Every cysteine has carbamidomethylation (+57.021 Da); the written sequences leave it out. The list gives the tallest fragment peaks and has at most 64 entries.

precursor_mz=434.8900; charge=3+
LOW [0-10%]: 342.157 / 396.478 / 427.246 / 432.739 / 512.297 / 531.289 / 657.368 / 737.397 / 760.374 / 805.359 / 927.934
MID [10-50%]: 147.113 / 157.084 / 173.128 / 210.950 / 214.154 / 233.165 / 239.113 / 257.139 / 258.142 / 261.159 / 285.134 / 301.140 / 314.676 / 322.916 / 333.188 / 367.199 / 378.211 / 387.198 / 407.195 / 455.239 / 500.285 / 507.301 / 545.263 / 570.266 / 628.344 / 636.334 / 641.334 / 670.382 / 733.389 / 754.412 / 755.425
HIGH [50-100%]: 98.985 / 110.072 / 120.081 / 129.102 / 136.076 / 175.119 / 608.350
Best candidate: HFGLDPTKMEK
Estimated confidence: 0.99
Elemental formula: C58H91N15O17S; Mass error: +3.3 ppm; Matched intensity: 38%; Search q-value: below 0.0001; Protein: Ubiquitin carboxyl-terminal hydrolase (usp-5, A0A8D9I6U5); Location: 272-282; Measured neutral mass: 1301.648 Da
Explained peaks:
- imm. H, 110.072
- y1-H2O, 129.102
- imm. F, 120.081
- y6²⁺, 367.199
- b2, 285.134
- b5, 570.266
- y1, 147.113
- b4, 455.239
- y6, 733.389
- y5, 636.334
- y3, 407.195
- y2-H2O, 258.142
- a2, 257.139
- b3, 342.157
- a4, 427.246

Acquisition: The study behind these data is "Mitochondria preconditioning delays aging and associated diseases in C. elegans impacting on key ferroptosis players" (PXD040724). Sample source (organism): Caenorhabditis elegans. The sample: material: whole worms; extract: tryptic digest of worm lysate. Protease: trypsin. The peptides were measured on Q Exactive.